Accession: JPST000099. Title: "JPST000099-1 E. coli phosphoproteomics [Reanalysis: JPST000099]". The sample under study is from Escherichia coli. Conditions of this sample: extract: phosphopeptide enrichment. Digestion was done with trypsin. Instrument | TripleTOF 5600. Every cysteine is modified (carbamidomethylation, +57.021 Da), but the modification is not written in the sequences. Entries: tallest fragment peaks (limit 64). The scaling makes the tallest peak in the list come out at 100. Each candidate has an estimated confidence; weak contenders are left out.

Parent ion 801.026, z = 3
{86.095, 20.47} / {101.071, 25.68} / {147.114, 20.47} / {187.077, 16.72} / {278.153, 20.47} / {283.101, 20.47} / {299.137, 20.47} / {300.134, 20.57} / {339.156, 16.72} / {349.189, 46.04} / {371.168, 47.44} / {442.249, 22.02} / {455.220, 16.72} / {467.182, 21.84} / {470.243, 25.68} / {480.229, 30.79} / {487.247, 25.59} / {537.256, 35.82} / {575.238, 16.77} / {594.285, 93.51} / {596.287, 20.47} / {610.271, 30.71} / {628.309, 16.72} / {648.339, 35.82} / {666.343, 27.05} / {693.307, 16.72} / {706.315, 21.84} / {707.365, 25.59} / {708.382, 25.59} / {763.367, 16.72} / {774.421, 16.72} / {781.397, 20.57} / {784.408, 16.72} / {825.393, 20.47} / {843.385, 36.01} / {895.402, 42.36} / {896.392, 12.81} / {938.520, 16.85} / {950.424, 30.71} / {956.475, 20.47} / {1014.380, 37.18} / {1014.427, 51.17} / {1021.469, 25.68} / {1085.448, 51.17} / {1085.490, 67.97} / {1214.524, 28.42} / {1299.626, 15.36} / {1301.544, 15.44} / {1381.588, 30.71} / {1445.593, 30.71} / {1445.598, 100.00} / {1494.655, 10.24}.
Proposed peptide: NGQAVGTNTIGSSEACM(ox)LGGMAMK (very strong, 99%)
Mods: oxidation on M17 | Formula: C94H161N29O36S4 | Theoretical neutral mass: 2400.0542 Da | Cleavages seen: 17 of 23 | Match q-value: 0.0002 | Observed mass: 2400.056 Da | Residues the ladder does not order: N1-Q3, G6-T7, N8-T9, G11-S12, C16-M17
Ion assignments: 147.11 = y1+, 278.15 = y2+, 349.19 = y3+, 480.23 = y4+, 537.26 = y5+, 594.29 = y6+, 707.37 = y7+, 1014.43 = y9+, 1085.45 = y10+, 1214.52 = y11+, 1301.54 = y12+, 1445.59 = y14+, 300.13 = b3+, 371.17 = b4+, 470.24 = b5+, 628.31 = b7+, 843.39 = b9+, 956.48 = b10+, 950.42 = y9-CH4SO+, 1021.47 = y10-CH4SO+, 1381.59 = y14-CH4SO+, 283.10 = b3-NH3+, 825.39 = b9-H2O+, 86.10 = imm(L/I), 101.07 = imm(Q)